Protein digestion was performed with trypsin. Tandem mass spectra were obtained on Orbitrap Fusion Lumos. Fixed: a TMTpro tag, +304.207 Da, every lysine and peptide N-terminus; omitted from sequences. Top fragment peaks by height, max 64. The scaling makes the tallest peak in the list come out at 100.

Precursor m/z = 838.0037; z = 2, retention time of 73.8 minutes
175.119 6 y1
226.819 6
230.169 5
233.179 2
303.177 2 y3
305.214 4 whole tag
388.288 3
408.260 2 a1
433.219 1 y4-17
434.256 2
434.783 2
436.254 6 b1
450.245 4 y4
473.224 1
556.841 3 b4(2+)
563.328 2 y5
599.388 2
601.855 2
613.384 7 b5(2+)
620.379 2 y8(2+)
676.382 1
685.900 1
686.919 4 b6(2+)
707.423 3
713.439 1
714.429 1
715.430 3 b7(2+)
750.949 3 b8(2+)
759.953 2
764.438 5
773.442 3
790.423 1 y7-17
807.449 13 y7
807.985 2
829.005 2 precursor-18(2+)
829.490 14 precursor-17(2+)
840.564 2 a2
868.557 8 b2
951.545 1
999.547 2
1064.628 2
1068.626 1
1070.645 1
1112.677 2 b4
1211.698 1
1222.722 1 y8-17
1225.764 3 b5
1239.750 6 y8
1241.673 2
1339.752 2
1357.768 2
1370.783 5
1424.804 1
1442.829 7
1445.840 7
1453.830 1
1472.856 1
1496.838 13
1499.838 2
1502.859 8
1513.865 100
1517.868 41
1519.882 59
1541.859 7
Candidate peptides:
  MKPFIFGAR 99%
Precursor error: -0.5 ppm
Matched intensity: 24%